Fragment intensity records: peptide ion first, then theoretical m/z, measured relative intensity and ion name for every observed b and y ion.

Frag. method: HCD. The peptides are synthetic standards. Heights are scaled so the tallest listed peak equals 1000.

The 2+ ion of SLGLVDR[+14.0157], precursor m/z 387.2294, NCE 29
{189.135, 180} <y(1)>
{201.123, 160} <b(2)>
{258.145, 80} <b(3)>
{304.162, 30} <y(2)>
{403.230, 170} <y(3)>
{516.314, 70} <y(4)>
{573.336, 1000} <y(5)>

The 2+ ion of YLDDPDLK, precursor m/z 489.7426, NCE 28
{147.113, 90} <y(1)>
{260.197, 300} <y(2)>
{277.155, 190} <b(2)>
{375.224, 20} <y(3)>
{392.182, 40} <b(3)>
{408.211, 10} <y(7)++>
{472.277, 680} <y(4)>
{507.209, 50} <b(4)>
{587.304, 130} <y(5)>
{702.330, 1000} <y(6)>
{719.288, 20} <b(6)>
{815.415, 400} <y(7)>

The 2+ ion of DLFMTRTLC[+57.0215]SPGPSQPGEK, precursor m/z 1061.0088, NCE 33
{147.113, 55} <y(1)>
{229.118, 36} <b(2)>
{276.155, 36} <y(2)>
{333.177, 55} <y(3)>
{376.187, 55} <b(3)>
{430.230, 1000} <y(4)>
{742.373, 91} <y(7)>
{764.376, 55} <b(6)>
{799.394, 55} <y(8)>
{896.447, 200} <y(9)>
{946.953, 18} <y(17)++>
{978.508, 73} <b(8)>
{983.479, 55} <y(10)>
{1003.495, 91} <y(18)++>
{1138.538, 55} <b(9)>
{1143.510, 36} <y(11)>
{1225.570, 200} <b(10)>
{1379.645, 73} <b(12)>
{1563.729, 18} <b(14)>
{1691.788, 109} <b(15)>

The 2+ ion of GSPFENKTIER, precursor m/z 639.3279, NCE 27
{145.061, 20} <b(2)>
{175.119, 40} <y(1)>
{242.114, 10} <b(3)>
{304.162, 10} <y(2)>
{417.246, 10} <y(3)>
{518.225, 10} <b(5)>
{518.293, 50} <y(4)>
{518.775, 30} <y(8)++>
{567.301, 1000} <y(9)++>
{610.817, 50} <y(10)++>
{646.388, 30} <y(5)>
{760.431, 90} <y(6)>
{889.474, 80} <y(7)>
{1036.542, 50} <y(8)>
{1103.537, 10} <b(10)>
{1133.595, 30} <y(9)>

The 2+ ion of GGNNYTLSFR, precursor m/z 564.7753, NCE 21
{115.050, 20} <b(2)>
{175.119, 90} <y(1)>
{229.093, 90} <b(3)>
{322.187, 140} <y(2)>
{343.136, 160} <b(4)>
{409.219, 490} <y(3)>
{506.199, 270} <b(5)>
{507.754, 160} <y(8)++>
{522.303, 370} <y(4)>
{536.265, 30} <y(9)++>
{607.247, 50} <b(6)>
{623.351, 1000} <y(5)>
{720.331, 80} <b(7)>
{786.414, 390} <y(6)>
{807.363, 20} <b(8)>
{900.457, 170} <y(7)>
{954.432, 20} <b(9)>

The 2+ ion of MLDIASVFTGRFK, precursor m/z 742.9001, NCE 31
{147.113, 288} <y(1)>
{245.132, 219} <b(2)>
{360.159, 1000} <b(3)>
{473.243, 137} <b(4)>
{506.782, 41} <y(9)++>
{507.304, 164} <y(4)>
{544.280, 68} <b(5)>
{563.324, 151} <y(10)++>
{608.352, 233} <y(5)>
{620.838, 178} <y(11)++>
{677.380, 96} <y(12)++>
{755.420, 603} <y(6)>
{854.488, 233} <y(7)>
{941.520, 794} <y(8)>
{1012.557, 891} <y(9)>
{1125.641, 151} <y(10)>
{1240.668, 329} <y(11)>

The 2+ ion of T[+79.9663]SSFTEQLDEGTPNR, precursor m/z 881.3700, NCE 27
{175.119, 90} <y(1)>
{269.053, 100} <b(2)>
{386.215, 1000} <y(3)>
{487.262, 200} <y(4)>
{544.284, 410} <y(5)>
{673.326, 390} <y(6)>
{703.831, 250} <y(12)++>
{747.347, 90} <y(13)++>
{788.353, 790} <y(7)>
{901.437, 560} <y(8)>
{1029.496, 590} <y(9)>
{1158.539, 550} <y(10)>
{1259.586, 650} <y(11)>
{1406.655, 470} <y(12)>